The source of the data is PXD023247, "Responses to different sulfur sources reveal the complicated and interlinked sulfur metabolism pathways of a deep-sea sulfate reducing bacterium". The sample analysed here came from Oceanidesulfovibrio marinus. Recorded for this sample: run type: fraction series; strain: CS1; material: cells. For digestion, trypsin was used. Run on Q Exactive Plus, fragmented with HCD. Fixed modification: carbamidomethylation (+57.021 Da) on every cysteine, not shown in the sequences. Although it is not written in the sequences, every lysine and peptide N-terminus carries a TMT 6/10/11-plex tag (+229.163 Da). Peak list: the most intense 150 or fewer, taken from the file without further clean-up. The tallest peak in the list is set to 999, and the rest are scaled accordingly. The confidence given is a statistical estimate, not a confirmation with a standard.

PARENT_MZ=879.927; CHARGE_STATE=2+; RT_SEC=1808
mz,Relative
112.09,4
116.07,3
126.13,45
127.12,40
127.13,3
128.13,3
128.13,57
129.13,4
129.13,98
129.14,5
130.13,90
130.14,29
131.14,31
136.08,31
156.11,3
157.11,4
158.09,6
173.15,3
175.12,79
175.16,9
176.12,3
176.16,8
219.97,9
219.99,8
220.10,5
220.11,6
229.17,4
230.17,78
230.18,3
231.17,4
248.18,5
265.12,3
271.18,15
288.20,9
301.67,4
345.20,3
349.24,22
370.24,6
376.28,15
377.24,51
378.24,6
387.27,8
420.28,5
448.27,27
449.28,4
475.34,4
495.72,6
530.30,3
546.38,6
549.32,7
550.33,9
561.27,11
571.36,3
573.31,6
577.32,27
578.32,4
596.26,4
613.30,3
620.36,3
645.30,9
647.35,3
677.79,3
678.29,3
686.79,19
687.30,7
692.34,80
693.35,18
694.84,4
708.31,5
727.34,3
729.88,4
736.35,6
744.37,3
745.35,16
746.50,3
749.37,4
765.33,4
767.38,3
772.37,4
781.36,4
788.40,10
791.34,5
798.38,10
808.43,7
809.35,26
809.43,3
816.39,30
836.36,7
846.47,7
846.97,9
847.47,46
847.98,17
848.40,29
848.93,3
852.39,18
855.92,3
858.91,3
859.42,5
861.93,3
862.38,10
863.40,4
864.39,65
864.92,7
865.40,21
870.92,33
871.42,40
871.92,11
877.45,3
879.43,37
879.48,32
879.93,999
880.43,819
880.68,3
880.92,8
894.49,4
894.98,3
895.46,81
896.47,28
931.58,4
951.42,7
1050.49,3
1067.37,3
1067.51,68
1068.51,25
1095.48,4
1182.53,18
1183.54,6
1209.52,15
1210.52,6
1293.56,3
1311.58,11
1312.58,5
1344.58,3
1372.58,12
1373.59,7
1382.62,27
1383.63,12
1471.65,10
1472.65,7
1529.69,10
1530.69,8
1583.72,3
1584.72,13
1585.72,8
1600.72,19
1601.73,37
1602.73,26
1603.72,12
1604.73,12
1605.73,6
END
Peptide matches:
- FAEN[+0.9840]GDSGSNYVIR (prob. 99%)
Modified residues: deamidation on N4
Chemical formula: C73[13C]4H116N19[15N]O27
Calculated monoisotopic mass: 1757.8423 Da
Intensity explained: 82%
From protein: Branched-chain amino acid ABC transporter substrate-binding protein (DQK91_04950, A0A6P1ZNW6)
Location: 345-358
Species: Oceanidesulfovibrio marinus
Observed mass: 1757.839 Da
Peaks accounted for: 112.09 [imm. R-NH3], 126.13 [reporter], 127.12 [reporter], 127.13 [reporter], 128.13 [reporter], 128.13 [reporter], 129.13 [reporter], 129.13 [reporter], 129.14 [reporter], 130.13 [reporter], 130.14 [reporter], 131.14 [reporter], 136.08 [imm. Y], 157.11 [y1-H2O], 158.09 [y1-NH3], 175.12 [y1], 176.12 [y1 13C], 230.17 [intact tag], 231.17 [intact tag 13C], 271.18 [y2-NH3], 288.20 [y2], 349.24 [a1], 370.24 [y3-NH3], 377.24 [b1], 378.24 [b1 13C], 387.27 [y3], 420.28 [a2], 448.27 [b2], 449.28 [b2 13C], 549.32 [a3], 550.33 [y4], 577.32 [b3], 578.32 [b3 13C], 647.35 [y5-NH3], 692.34 [b4], 693.35 [b4 13C], 749.37 [b5], 808.43 [y7], 809.43 [y7 13C], 864.39 [b6], 865.40 [b6 13C], 870.92 [parent-H2O(2+)], 871.42 [parent-NH3(2+)], 871.92 [parent-NH3(2+) 13C], 877.45 [y8-H2O], 879.93 [parent(2+)], 880.43 [parent(2+) 13C], 895.46 [y8], 896.47 [y8 13C], 951.42 [b7], 1050.49 [y10-NH3], 1067.51 [y10], 1068.51 [y10 13C], 1095.48 [b9], 1182.53 [y11], 1183.54 [y11 13C], 1209.52 [b10], 1210.52 [b10 13C], 1293.56 [y12-H2O], 1311.58 [y12], 1312.58 [y12 13C], 1344.58 [a11], 1372.58 [b11], 1373.59 [b11 13C], 1382.62 [y13], 1383.63 [y13 13C], 1471.65 [b12], 1472.65 [b12 13C]